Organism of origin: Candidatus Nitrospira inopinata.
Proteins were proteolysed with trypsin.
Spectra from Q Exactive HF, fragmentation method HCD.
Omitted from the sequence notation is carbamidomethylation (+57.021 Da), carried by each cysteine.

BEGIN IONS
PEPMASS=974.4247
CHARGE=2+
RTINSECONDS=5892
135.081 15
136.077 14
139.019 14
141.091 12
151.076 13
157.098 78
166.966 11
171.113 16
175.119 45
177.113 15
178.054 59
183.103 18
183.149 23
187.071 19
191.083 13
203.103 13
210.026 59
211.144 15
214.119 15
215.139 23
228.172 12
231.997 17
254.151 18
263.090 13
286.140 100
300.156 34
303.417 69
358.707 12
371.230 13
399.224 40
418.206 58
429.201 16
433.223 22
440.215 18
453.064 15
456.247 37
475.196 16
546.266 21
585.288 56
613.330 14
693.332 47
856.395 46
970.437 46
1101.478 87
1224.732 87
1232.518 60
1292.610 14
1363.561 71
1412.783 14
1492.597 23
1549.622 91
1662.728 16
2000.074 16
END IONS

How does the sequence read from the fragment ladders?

Converting the precursor at m/z 974.4247 (2+) to neutral mass gives 1946.835 Da.

We read the y series from the C-terminus, starting from water plus a proton (19.018):
y1 175.119: +156.101 = R
y? 418.206: +243.087 = a mass that would fit D + Q, or E + N, or G + W
y? 546.266: +128.060 = Q
y? 693.332: +147.066 = F
y? 856.395: +163.063 = Y
y? 970.437: +114.042 = N
y? 1101.478: +131.041 = M
y? 1232.518: +131.040 = M
y? 1363.561: +131.043 = M
y? 1492.597: +129.036 = E
y? 1549.622: +57.025 = G
What remains between the final y ion and the whole peptide (MH+)? 398.22 = an open gap

b ladder as read from the N-terminus, with a proton (1.007) as the base:
b? 157.098: +156.091 = a mass that would fit R, or G + V
b? 286.140: +129.042 = E
b? 399.224: +113.084 = L/I
b? 456.247: +57.023 = G
b? 585.288: +129.041 = E

These singly charged ions give only part of the sequence: <156.091>ELGEMMMNYFQ<243.087>R. Any L could be I.

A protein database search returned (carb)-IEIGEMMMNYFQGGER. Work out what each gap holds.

(carb)-I weighs 156.090, for the gap of 156.091.
GGE weighs 243.086, for the gap of 243.087.
Total: 1946.832 Da calculated, 1946.835 Da from the precursor.

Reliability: fairly confident, 90%
Annotated peaks: 175.119 is y(1); 418.206 is y(4); 546.266 is y(5); 693.332 is y(6); 856.395 is y(7); 970.437 is y(8); 1101.478 is y(9); 1232.518 is y(10); 1363.561 is y(11); 1492.597 is y(12); 1549.622 is y(13); 157.098 is b(1); 286.140 is b(2); 399.224 is b(3); 456.247 is b(4); 585.288 is b(5); 371.230 is a(3); 171.113 is internal-IG; 187.071 is internal-GE; 263.090 is internal-MM; 300.156 is internal-EIG; 429.201 is internal-EIGE; 136.077 is Imm-Y